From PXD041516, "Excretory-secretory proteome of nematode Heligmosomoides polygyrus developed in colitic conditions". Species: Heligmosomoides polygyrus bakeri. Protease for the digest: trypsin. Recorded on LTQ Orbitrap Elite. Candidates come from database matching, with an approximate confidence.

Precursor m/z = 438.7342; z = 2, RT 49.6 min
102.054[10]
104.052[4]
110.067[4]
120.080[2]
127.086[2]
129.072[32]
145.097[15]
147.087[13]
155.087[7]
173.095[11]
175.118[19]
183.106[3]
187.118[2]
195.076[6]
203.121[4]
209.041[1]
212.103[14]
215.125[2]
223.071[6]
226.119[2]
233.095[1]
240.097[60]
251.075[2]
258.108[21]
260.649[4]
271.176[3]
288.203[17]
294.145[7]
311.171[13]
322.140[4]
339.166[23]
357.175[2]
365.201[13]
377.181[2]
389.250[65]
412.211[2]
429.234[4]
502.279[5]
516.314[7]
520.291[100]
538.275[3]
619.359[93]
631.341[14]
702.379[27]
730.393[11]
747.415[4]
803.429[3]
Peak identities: 175.118 y1 | 288.203 y2 | 389.250 y3 | 520.291 y4 | 260.649 y4++ | 619.359 y5 | 747.415 y6 | 258.108 b2 | 357.175 b3 | 271.176 y2-NH3 | 502.279 y4-H2O | 730.393 y6-NH3 | 240.097 b2-H2O | 339.166 b3-H2O | 102.054 a1 | 233.095 MT internal | 104.052 imm. M
Possible identities: {"EQVMTLR": "99%"}
Modifications: none | Chemical formula: C36H65N11O12S | Calculated mass: 875.4535 Da | Error: +0.4 ppm | Explained intensity: 66% | Bonds covered: 6 of 6 | Observed mass: 875.454 Da